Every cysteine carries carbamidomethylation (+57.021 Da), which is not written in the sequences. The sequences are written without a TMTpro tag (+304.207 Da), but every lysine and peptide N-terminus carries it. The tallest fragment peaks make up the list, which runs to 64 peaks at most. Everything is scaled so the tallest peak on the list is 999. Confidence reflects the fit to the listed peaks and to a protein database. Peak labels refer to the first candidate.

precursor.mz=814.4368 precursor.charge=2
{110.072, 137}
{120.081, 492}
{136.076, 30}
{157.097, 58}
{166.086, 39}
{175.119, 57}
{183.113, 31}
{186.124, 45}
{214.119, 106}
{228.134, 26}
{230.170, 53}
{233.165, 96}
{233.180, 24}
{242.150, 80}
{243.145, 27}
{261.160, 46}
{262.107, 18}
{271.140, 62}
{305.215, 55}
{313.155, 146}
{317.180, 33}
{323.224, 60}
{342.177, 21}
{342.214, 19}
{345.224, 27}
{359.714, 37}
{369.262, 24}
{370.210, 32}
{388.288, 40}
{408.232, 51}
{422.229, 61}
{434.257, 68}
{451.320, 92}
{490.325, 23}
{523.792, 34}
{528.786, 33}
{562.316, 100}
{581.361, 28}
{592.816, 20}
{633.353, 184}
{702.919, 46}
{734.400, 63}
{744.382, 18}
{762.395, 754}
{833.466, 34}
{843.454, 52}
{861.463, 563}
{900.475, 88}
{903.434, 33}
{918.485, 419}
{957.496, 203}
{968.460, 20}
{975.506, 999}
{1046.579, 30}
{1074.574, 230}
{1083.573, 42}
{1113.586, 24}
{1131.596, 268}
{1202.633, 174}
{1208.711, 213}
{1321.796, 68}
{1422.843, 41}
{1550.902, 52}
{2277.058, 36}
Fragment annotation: Imm-F (120.081) | int VG (157.097) | y1 (166.086) | int VGG (214.119) | int VGA (228.134) | int LF-CO (233.165) | int GAL (242.150) | int LF (261.160) | int GGVG (271.140) | intact tag (305.215) | y2 (313.155) | b1 (434.257) | b2 (562.316) | b3 (633.353) | a4 (734.400) | b4-H2O (744.382) | b4 (762.395) | a5 (833.466) | b5-H2O (843.454) | b5 (861.463) | b6-H2O (900.475) | b6 (918.485) | b7-H2O (957.496) | b7 (975.506) | a8 (1046.579) | b8 (1074.574) | b9-H2O (1113.586) | b9 (1131.596) | b10 (1202.633)
Matches: {"EQAEVGGVGALFF": "very high"}
Elemental formula: C69[13C]7H115N15[15N]2O22; Backbone bonds with an ion: 12 of 12; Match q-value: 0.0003; Source protein: Protein transport protein Sec61 subunit alpha (SEC61A2, A0A9F2WE59); Location: 333-345; Precursor neutral mass: 1626.859 Da

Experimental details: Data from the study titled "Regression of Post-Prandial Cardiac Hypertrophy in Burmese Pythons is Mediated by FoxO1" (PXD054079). The sample material stems from Python bivittatus. Digested with trypsin. MS instrument: Q Exactive HF-X. Processing: isotope clusters collapsed and converted to charge 1; other peaks left as measured.